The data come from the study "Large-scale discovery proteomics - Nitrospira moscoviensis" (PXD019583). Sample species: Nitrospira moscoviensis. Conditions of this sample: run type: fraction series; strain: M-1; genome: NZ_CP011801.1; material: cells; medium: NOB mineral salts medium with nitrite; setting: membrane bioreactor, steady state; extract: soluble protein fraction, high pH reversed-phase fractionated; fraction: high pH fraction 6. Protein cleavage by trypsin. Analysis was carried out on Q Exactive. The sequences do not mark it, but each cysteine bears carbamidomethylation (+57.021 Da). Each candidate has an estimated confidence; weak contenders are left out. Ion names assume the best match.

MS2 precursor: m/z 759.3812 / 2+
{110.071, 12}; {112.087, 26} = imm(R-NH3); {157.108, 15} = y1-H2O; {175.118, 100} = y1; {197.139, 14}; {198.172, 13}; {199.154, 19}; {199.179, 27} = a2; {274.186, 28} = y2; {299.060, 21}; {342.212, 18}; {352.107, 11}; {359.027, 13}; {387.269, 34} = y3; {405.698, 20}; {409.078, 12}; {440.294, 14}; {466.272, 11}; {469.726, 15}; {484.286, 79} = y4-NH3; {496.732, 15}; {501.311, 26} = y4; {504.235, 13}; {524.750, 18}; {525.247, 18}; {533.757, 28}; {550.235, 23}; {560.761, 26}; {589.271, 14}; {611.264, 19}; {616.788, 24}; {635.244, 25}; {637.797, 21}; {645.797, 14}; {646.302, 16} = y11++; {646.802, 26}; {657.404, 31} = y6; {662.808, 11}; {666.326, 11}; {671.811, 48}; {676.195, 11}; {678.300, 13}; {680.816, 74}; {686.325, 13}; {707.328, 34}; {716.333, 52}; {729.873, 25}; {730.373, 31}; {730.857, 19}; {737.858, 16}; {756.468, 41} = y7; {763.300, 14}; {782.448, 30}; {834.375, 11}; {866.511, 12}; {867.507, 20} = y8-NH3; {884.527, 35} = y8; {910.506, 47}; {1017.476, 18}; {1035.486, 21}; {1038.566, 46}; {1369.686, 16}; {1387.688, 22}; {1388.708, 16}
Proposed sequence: LIPEQQVGVNIVR with an iron(III) ion in place of three protons (+52.911 Da) (unlocalised) (good)
Protein: Chaperonin GroEL (groEL, A0A0K2G9S5); Position in protein: 430-442; Organism: Nitrospira moscoviensis